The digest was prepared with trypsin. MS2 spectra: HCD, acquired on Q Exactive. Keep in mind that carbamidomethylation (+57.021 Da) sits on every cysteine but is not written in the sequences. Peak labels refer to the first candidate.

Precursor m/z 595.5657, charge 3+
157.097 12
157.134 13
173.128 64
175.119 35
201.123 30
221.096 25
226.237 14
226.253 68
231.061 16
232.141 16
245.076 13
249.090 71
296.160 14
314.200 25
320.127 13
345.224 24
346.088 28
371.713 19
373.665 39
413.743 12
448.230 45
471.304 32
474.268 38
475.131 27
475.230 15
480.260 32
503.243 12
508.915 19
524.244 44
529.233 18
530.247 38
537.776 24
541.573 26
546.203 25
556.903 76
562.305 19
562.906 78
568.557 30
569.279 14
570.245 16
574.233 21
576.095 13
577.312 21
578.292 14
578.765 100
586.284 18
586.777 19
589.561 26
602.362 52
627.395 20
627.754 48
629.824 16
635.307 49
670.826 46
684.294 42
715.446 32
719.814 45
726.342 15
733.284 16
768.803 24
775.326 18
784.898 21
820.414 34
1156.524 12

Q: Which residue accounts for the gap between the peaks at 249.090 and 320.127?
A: The residue matching the gap of 71.037 is alanine (A), residue mass 71.037.

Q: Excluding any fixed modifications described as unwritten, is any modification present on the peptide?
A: Yes, list oxidation on M1, phosphorylation on S6 and phosphorylation on S14.

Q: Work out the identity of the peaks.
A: 562.906: prec-H3PO4³⁺, 249.090: b2, 627.754: y11-H3PO4²⁺, 719.814: y13-H3PO4²⁺, 684.294: y12-H3PO4²⁺, 471.304: y4-H3PO4, 346.088: int(DDD), 589.561: prec-H2O³⁺, 314.200: y6-H3PO4²⁺, 221.096: a2, 768.803: y13²⁺, 574.233: prec-CH4SO³⁺, 627.395: y6-H3PO4, 371.713: y7-H3PO4²⁺, 733.284: y12²⁺, 570.245: y10-H3PO4²⁺, 569.279: y4, 320.127: b3

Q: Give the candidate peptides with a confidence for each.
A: M[Oxidation]TAIDS[Phospho]DDDGVVRS[Phospho]K 99%